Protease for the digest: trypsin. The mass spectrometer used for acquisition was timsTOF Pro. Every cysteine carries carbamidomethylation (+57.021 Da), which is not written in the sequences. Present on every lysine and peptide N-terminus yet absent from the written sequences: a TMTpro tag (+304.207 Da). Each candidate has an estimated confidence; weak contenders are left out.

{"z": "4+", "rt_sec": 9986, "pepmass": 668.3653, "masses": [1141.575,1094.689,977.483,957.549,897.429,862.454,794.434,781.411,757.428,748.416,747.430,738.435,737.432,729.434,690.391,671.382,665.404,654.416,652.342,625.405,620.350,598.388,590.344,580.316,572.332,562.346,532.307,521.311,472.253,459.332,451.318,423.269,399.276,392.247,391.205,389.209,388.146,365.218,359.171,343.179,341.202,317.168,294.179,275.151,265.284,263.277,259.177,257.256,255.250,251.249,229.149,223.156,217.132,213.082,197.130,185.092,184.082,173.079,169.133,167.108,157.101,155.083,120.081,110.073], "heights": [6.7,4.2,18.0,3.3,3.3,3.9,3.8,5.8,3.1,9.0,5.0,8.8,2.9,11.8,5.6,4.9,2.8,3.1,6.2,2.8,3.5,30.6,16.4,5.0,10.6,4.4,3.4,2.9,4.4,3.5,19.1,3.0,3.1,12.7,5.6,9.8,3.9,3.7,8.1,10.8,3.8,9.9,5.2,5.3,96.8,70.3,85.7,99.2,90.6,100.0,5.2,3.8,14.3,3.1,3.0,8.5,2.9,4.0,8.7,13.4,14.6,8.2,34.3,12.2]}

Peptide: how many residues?
Peptide length = 19 residues.

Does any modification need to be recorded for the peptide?
No modification to report.

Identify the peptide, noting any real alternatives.
SPTTGNDLSPPVPFNLMFK
Estimated confidence: very high, 99%
Also possible: -

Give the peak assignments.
[(451.318, "y1"), (598.388, "y2"), (729.434, "y3"), (365.218, "y3 2+"), (747.430, "y10 2+"), (392.247, "b1"), (590.344, "b3"), (748.416, "b5"), (862.454, "b6"), (977.483, "b7"), (690.391, "y9-NH3 2+"), (572.332, "b3-H2O"), (562.346, "a3"), (120.081, "imm(F)")]

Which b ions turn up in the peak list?
b1, b3, b5, b6 and b7.

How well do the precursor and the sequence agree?
Calculated m/z 668.3669 implies an error of -2.4 ppm.